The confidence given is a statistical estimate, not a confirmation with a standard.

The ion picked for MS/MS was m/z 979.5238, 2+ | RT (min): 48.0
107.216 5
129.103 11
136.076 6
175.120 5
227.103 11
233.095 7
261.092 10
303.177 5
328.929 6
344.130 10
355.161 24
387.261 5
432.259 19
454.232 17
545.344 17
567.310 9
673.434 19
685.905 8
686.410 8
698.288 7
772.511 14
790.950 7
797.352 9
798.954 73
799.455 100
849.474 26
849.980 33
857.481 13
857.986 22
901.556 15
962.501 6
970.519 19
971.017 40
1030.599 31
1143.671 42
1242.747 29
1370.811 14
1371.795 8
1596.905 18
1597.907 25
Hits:
#1 EMTPEQVIEEVKISGLR [99%]
Calculated monoisotopic mass: 1957.0190 Da
Precursor mass error: +7.2 ppm
Precursor neutral mass: 1957.033 Da
Termini: one end was not made by the enzyme
Order not shown by the fragments: E1-M2, P4-E5, S14-L16
Peak identities:
175.12 → y1
227.10 → int(PE)
233.10 → a2
261.09 → b2
344.13 → b3-H2O
355.16 → int(PEQ)
432.26 → y4
454.23 → int(PEQV)
545.34 → y5
673.43 → y6
685.91 → y12^2+
686.41 → y12^2+ 13C
698.29 → b6-H2O
772.51 → y7
797.35 → b7-H2O
798.95 → y14^2+
799.46 → y14^2+ 13C
849.47 → y15^2+
849.98 → y15^2+ 13C
901.56 → y8
970.52 → p-H2O^2+
971.02 → p-NH3^2+
1030.60 → y9
1143.67 → y10
1242.75 → y11
1370.81 → y12
1596.91 → y14
1597.91 → y14 13C

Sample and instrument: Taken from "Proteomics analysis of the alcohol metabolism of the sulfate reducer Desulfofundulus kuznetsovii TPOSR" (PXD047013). Sample from Desulfofundulus sp. TPOSR. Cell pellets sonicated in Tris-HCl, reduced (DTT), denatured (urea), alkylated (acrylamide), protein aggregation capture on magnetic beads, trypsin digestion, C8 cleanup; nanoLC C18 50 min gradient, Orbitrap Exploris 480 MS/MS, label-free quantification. Recorded for this sample: strain: TPOSR (DSM 110707); genome: GCF_011393055.1; material: cells; treatment: lactate (20 mM) as electron donor; time: mid-exponential phase. Protease: trypsin. Note that the data were acquired on Orbitrap Exploris 480 with HCD fragmentation.